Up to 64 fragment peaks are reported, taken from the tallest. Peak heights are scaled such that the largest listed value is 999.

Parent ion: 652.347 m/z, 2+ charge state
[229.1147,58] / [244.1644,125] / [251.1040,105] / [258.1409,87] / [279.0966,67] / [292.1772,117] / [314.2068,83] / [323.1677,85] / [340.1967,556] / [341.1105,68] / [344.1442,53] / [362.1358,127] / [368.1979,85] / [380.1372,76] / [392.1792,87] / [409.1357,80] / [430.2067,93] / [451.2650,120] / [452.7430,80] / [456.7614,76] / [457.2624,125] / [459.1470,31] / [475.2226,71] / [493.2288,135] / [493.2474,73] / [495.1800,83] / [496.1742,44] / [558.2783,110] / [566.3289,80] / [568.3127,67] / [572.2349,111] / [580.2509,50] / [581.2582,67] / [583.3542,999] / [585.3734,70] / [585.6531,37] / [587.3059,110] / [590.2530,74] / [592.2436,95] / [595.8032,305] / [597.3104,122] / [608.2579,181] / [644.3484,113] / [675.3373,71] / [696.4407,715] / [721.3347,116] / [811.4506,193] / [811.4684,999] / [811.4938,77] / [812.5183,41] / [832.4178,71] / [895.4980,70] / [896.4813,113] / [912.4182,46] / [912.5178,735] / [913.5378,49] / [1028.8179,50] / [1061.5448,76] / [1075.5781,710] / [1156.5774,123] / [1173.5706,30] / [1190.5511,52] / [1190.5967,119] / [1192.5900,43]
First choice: IDYTDLPNKPK
Assignment confidence: secure, 99%
Chemical formula: C59H94N14O19
Intensity explained: 66%
Cleavages seen: 7 of 10
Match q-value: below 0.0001
Protein: TonB-dependent transporter Oar-like beta-barrel domain-containing protein (Fjoh_3920, A5FCY5)
Organism: Flavobacterium johnsoniae
Stretches of unproven order: P7-K9, P10-K11
Ion assignments: y2 at 244.1644; y5 at 583.3542; y5 2+ at 292.1772; y6 at 696.4407; y7 at 811.4684; y8 at 912.5178; y8 2+ at 456.7614; y9 at 1075.5781; y10 at 1190.5967; y10 2+ at 595.8032; b2 at 229.1147; b3 at 392.1792; b4 at 493.2288; b5 at 608.2579; b6 at 721.3347; y5-NH3 at 566.3289; y8-NH3 at 895.4980; y10-NH3 at 1173.5706; b4-H2O at 475.2226; b5-H2O at 590.2530; int DY-CO at 251.1040; int DY at 279.0966; int PNK at 340.1967

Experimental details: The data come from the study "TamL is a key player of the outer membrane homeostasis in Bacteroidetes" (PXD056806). Sampled organism(s): Flavobacterium johnsoniae. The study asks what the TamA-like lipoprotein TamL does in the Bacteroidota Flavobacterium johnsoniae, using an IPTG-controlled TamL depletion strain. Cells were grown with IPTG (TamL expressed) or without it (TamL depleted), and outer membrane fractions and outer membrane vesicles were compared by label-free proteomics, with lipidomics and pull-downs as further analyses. Conditions of this sample: medium: CYE medium. The protein sample was treated with trypsin for digestion. Instrument | timsTOF Pro.